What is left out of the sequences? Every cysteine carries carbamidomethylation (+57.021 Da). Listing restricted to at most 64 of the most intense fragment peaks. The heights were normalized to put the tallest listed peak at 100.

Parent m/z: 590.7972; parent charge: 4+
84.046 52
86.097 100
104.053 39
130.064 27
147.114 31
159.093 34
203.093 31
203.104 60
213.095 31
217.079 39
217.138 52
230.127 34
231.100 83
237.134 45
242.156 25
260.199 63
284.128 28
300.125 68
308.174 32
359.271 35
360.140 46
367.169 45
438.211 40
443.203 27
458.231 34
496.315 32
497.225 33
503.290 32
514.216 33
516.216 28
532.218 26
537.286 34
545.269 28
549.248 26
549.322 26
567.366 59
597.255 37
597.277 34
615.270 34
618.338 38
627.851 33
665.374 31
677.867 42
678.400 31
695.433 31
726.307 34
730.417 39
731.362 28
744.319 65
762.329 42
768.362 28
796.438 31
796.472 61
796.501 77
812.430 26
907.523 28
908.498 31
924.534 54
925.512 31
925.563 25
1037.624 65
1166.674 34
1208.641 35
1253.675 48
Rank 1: TEETATEMLTSELQTQAHVIK
Conf.: firm, 99%
PTMs: none
Molecular formula: C99H166N26O38S
Bond coverage: 16 of 20
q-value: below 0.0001
Source protein: A-kinase anchor protein 12 (AKAP12, Q02952)
Protein positions: 1564-1584
Order not fixed by the main ion series: T1-E2, T4-A5, T6-E7, M8-L9
Explained peaks:
84.046	imm E-18
86.097	imm L/I
104.053	imm M
147.114	y1
203.104	a2
231.100	b2
237.134	HV internal
260.199	y2
308.174	AHV internal
359.271	y3
360.140	b3
438.211	TQAH internal
458.231	SELQ internal
496.315	y4
514.216	b5-18
532.218	b5
567.366	y5
615.270	b6-18
618.338	y11-18(2+)
677.867	y12(2+)
678.400	y6-17
695.433	y6
744.319	b7-18
762.329	b7
796.472	y7
907.523	y8-17
924.534	y8
1037.624	y9
1166.674	y10
1253.675	y11

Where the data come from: Species of origin: Homo sapiens. Deep one-shot shotgun proteome profiling of an adult human dermal fibroblast cell line using a two-meter monolithic silica C18 capillary column without prefractionation. Triplicate measurements were merged to build a customised protein database for a project on iPS cells. Digestion enzyme: trypsin. Instrument = TripleTOF 5600.